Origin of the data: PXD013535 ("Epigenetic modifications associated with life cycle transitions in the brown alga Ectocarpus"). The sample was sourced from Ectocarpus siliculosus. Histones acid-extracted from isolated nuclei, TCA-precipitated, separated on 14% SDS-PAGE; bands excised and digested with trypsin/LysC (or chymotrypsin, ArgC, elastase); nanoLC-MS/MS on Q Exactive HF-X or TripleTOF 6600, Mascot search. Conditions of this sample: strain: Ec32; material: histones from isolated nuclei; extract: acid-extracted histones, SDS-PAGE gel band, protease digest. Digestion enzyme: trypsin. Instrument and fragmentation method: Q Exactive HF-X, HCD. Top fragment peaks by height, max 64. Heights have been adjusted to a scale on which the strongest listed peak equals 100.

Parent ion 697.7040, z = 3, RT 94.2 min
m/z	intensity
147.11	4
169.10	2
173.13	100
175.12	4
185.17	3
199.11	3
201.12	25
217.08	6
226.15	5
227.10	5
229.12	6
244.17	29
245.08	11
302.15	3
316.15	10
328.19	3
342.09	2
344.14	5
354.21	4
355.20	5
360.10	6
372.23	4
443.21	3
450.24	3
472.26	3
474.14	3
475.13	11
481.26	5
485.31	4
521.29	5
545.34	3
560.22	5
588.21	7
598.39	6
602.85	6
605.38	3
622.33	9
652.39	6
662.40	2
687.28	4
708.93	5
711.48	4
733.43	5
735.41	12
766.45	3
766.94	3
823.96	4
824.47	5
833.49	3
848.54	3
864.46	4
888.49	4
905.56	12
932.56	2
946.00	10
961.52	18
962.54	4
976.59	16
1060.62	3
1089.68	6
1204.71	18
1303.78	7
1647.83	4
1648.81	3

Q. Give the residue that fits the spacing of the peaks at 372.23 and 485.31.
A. The spacing comes out at 113.08. That corresponds to leucine or isoleucine (L/I), residue mass 113.08.

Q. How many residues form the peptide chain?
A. A total of 19 residues.

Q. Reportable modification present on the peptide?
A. Yes, it has deamidation on N5.

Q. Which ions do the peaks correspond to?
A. a2 = 173.13; y2 = 244.17; b2 = 201.12; y11 = 1204.71; y9 = 976.59; y8 = 905.56; int(DEN[+0.9840]D) = 475.13; int(DE) = 245.08; b3 = 316.15; y17^2+ = 946.00; y12 = 1303.78; int(LD) = 229.12; int(DEN[+0.9840]) = 360.10; y5 = 598.39; y12^2+ = 652.39; y11^2+ = 602.85; int(DE-28) = 217.08; y10 = 1089.68; int(N[+0.9840]DL) = 344.14; y2-18 = 226.15; b5 = 560.22; y3-17 = 355.20; y13^2+ = 708.93; y15^2+ isotope = 824.47; y15^2+ = 823.96; y1 = 147.11; y3 = 372.23; y6 = 711.48; y4 = 485.31; y16^2+ = 888.49; y3-18 = 354.21; int(DLV) = 328.19; y10^2+ = 545.34; int(N[+0.9840]DLV) = 443.21; y7 = 848.54; y14^2+ = 766.45; int(DEN[+0.9840]-18) = 342.09

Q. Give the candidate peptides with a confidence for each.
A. SLDEN[+0.9840]DLVDIAGHILLQPK (firm)

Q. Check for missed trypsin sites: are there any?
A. None were missed.

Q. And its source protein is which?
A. Photosystem II extrinsic protein V (psbV, D1J771), residues 130 to 148.

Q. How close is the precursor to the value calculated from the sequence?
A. The m/z calculates to 697.7038, so the error is +0.3 ppm.

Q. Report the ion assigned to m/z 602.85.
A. m/z: 602.85 | Ion: y11^2+ | Description: the last 11 residues (DIAGHILLQPK), charge 2+